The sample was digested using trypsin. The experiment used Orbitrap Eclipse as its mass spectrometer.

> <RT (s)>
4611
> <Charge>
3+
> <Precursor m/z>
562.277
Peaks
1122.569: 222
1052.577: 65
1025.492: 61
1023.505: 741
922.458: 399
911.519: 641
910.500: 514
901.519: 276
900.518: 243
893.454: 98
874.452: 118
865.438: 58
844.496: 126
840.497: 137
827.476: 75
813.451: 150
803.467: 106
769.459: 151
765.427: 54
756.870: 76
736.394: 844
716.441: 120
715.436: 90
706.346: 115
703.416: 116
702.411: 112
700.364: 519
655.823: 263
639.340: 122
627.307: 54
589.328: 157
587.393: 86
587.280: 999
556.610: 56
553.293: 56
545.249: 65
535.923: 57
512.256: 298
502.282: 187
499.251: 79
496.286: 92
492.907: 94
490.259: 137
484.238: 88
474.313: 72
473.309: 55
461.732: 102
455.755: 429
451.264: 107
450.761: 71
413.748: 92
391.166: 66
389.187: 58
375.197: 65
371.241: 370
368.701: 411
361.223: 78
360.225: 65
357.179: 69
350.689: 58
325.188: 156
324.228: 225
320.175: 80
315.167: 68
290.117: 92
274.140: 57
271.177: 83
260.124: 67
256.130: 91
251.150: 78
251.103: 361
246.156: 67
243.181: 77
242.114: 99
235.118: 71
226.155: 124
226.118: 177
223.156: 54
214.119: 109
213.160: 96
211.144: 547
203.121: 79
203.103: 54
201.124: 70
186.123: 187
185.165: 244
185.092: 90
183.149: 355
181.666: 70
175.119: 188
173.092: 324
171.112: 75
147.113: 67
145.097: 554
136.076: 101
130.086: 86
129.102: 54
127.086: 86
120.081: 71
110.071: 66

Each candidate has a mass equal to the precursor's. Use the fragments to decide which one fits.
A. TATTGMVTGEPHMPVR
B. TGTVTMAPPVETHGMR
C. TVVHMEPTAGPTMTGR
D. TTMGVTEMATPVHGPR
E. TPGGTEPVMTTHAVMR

A, namely TATTGMVTGEPHMPVR. Compare the matched b and y ions: 20 for A, 4 for B, 4 for C, 3 for D and 3 for E.

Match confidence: secure
What each peak is:
imm H: 110.071
a(2): 145.097
b(2): 173.092
y(1): 175.119
y(3)^2: 186.123
int TTG-H2O: 242.114
b(3)-H2O: 256.130
int TTG: 260.124
b(3): 274.140
int TGM: 290.117
y(5)^2: 320.175
b(4)-H2O: 357.179
y(6)^2: 368.701
y(3): 371.241
int TGMV: 389.187
int TTGM: 391.166
y(8)^2: 461.732
y(4): 502.282
y(9)^2: 512.256
y(11)^2: 627.307
y(5): 639.340
y(12)^2: 655.823
y(13)^2: 706.346
y(6): 736.394
y(14)^2: 756.870
y(7): 865.438
y(8): 922.458
y(9): 1023.505
y(10): 1122.569
Looks chimeric with: IVPIIPDEAR, 2+, precursor 561.83. Ions: b(2) 213.160, y(2) 246.156, y(3) 375.197, y(5) 587.280, y(6) 700.364, y(7) 813.451, y(8) 910.500